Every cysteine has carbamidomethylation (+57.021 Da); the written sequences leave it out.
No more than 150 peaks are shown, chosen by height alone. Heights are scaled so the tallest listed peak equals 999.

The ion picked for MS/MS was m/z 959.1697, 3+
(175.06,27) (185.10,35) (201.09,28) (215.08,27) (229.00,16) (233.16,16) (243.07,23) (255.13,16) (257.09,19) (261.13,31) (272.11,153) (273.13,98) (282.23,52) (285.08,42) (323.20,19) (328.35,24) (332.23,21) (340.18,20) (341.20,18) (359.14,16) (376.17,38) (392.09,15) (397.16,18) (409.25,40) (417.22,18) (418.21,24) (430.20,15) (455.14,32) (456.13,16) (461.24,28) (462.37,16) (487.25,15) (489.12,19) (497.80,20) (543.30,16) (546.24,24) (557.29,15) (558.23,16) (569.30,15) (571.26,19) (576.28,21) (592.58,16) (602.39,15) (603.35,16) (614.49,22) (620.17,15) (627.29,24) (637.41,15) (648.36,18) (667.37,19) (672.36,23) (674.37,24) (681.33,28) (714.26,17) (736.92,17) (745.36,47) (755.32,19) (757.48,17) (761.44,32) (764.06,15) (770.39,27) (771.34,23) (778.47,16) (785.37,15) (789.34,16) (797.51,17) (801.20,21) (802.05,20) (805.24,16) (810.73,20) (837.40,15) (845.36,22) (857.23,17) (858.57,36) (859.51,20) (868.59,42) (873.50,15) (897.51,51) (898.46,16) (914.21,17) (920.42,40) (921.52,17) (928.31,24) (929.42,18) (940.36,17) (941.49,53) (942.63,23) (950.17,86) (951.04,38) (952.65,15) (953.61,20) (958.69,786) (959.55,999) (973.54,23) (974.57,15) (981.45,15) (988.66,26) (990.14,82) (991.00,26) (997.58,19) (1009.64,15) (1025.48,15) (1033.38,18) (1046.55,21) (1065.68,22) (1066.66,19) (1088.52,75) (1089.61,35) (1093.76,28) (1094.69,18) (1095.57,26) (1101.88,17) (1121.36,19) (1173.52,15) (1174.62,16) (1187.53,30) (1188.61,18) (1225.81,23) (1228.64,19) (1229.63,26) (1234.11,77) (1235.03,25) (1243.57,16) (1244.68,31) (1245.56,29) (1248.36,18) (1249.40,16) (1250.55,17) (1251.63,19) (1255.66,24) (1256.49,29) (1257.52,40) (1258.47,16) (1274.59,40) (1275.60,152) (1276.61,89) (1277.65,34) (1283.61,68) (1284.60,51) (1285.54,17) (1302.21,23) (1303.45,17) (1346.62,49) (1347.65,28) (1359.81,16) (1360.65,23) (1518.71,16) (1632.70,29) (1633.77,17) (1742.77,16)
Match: K[Label:13C(6)15N(2)]K[Label:13C(6)15N(2)]K[Label:13C(6)15N(2)]PDYLPYAEDESVDDLAQQK[Label:13C(6)15N(2)]PR[Label:13C(6)15N(4)] - confident
Modifications: a heavy SILAC label on K1, a heavy SILAC label on K2, a heavy SILAC label on K3, a heavy SILAC label on K22 and a heavy SILAC label on R24
Monoisotopic mass: 2874.4945 Da
From protein: U4/U6.U5 tri-snRNP-associated protein 1 (SART1, O43290)
Position in protein: 308-331
Taxon: Homo sapiens
Neutral mass: 2874.487 Da
Stretches of unproven order: P4-Y6, Y9-A10
Annotated peaks: 185.10 is y_1, 255.13 is b_2-H2O, 282.23 is y_2, 409.25 is b_3, 418.21 is y_3, 497.80 is b_8^2, 546.24 is y_4, 603.35 is b_5-H2O, 674.37 is y_5, 736.92 is b_12^2, 745.36 is y_6, 858.57 is y_7, 859.51 is y_7 13C, 897.51 is b_7, 898.46 is b_7 13C, 941.49 is y_16^2, 973.54 is y_8, 974.57 is y_8 13C, 990.14 is y_17^2, 1009.64 is b_17^2, 1046.55 is y_18^2, 1088.52 is y_9, 1089.61 is y_9 13C, 1187.53 is y_10, 1188.61 is y_10 13C, 1228.64 is b_10, 1229.63 is b_21^2, 1234.11 is y_21^2, 1274.59 is y_11, 1302.21 is y_22^2, 1346.62 is b_23^2, 1518.71 is y_13

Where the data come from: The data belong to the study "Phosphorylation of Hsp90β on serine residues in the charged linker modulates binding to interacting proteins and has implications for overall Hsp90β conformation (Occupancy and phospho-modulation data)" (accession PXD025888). The biological material was derived from Homo sapiens. Spectrometer: Orbitrap Fusion. The fragment scans are low resolution (about ±0.5 m/z).